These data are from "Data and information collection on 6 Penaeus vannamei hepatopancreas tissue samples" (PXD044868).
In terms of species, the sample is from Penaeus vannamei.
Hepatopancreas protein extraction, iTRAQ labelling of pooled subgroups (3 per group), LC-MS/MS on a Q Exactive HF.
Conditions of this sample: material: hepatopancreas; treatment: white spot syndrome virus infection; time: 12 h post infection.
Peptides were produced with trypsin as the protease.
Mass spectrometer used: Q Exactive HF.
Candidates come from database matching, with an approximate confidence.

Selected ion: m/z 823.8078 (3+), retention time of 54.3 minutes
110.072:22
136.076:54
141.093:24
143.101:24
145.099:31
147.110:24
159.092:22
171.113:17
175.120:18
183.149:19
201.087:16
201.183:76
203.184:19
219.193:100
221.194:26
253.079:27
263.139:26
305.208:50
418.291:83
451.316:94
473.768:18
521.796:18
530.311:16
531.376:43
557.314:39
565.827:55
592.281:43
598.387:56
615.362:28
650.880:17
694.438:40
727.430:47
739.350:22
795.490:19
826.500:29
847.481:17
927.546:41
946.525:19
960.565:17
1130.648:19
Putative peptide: NK[iTRAQ8plex]DNVALAVAEITVEFK[iTRAQ8plex]
ID confidence: 0.99
Not ruled out: none found
Formula: C97[13C]14H185N27[15N]2O33
Monoisotopic mass: 2468.4100 Da
Precursor mass error: -3.4 ppm
Intensity explained: 36%
Protein: Fibronectin type-III domain-containing protein (C7M84_009145, A0A3R7PHX2)
Position in protein: 992-1008
Stretches of unproven order: N1-A6, E11-I12
Fragment assignments:
451.32  y1
473.77  b6^2+
521.80  b7-NH3^2+
530.31  b7^2+
557.31  b8-NH3^2+
565.83  b8^2+
598.39  y2
615.36  b9^2+
650.88  b10^2+
727.43  y3
826.50  y4
927.55  y5
946.53  b6
1130.65  b8